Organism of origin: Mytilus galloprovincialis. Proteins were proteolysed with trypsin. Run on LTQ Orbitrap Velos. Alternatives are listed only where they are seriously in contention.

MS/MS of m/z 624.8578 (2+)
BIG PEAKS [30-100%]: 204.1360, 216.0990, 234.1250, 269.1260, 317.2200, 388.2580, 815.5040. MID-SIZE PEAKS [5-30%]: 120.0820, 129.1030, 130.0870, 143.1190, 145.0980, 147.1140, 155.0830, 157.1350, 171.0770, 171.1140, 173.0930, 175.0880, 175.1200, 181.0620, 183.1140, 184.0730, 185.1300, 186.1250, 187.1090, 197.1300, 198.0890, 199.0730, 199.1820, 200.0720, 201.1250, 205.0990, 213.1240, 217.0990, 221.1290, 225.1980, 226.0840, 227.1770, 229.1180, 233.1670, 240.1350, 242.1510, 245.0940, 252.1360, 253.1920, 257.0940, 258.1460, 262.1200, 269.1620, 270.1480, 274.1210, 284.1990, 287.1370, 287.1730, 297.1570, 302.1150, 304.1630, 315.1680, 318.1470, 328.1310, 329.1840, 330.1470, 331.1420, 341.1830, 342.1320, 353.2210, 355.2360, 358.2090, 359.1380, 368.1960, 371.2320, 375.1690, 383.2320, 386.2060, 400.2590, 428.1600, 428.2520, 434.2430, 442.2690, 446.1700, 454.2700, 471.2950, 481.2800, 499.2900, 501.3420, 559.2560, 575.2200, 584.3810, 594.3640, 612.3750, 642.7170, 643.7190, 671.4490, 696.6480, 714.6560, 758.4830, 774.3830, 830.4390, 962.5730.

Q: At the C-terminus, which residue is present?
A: K = lysine.

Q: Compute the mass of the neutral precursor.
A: Neutral mass = 2 × (m/z − 1.00728) = 1247.701 Da.

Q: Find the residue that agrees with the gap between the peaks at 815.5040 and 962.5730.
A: They sit 147.0690 apart, and that matches phenylalanine (F) (residue mass 147.0684).

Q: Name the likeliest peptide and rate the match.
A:
- ATNFGSGLLALGK	99%

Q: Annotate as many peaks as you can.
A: 204.1360: y2; 388.2580: y4; 815.5040: y9; 317.2200: y3; 269.1260: b3-H2O; 155.0830: b2-H2O; 501.3420: y5; 120.0820: imm F; 173.0930: b2; 758.4830: y8; 287.1370: b3; 186.1250: y2-H2O; 355.2360: int(GLLA); 671.4490: y7; 258.1460: int(SGL); 962.5730: y10; 284.1990: int(GLL); 145.0980: a2; 315.1680: int(GSGL); 147.1140: y1; 129.1030: y1-H2O; 187.1090: y2-NH3; 240.1350: int(SGL-H2O); 242.1510: int(ALG); 130.0870: y1-NH3; 371.2320: y4-NH3

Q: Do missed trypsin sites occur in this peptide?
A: There are none.

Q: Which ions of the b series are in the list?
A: b2 and b3.